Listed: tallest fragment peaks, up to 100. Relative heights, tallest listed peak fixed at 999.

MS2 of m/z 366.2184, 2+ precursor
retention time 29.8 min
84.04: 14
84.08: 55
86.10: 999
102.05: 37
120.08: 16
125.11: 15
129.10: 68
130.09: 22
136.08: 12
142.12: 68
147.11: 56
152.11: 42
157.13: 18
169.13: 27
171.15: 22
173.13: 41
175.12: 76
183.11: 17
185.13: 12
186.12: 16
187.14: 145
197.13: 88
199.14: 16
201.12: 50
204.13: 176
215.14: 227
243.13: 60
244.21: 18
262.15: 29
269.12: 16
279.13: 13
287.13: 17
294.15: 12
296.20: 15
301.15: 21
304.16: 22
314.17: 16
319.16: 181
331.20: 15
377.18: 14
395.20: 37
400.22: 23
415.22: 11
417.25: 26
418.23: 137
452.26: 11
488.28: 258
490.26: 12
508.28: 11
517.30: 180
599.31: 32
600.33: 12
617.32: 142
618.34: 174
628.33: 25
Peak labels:
84.08,imm K-17
86.10,imm L/I
129.10,y1-18
130.09,y1-17
147.11,y1
171.15,VV-28 internal
173.13,TV-28 internal
183.11,TV-18 internal
186.12,y2-18
187.14,a2
197.13,b2-18
199.14,VV internal
201.12,TV internal
204.13,y2
215.14,b2
296.20,b3-18
301.15,y3-18
314.17,VVN(deam) internal
319.16,y3
400.22,y4-18
415.22,TVVN(deam) internal
418.23,y4
517.30,y5
600.33,y6-18
618.34,y6
Proposed peptide: LTVVN(deam)GK
Est. probability: 0.99
Calculated mass: 730.4225 Da
Error: -0.4 ppm
Bond coverage: 6 of 6
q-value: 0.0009
Protein match: C2 domain protein, putative (EHI_015290, C4M0W7)
Protein positions: 35-41
Species: Entamoeba histolytica

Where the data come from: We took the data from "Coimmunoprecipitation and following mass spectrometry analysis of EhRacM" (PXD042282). organism=Entamoeba histolytica HM-1:IMSS. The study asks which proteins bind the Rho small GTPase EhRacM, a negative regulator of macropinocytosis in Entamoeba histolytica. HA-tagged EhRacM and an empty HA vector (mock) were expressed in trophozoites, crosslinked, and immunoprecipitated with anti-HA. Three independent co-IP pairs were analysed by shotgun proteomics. The sample: strain: HM-1:IMSS; material: trophozoites; genotype: HA-EhRacM overexpression; treatment: DSP crosslinking; medium: BIS medium; extract: anti-HA co-immunoprecipitation eluate. Enzyme used for proteolysis: trypsin. Instrument | Orbitrap Fusion Lumos.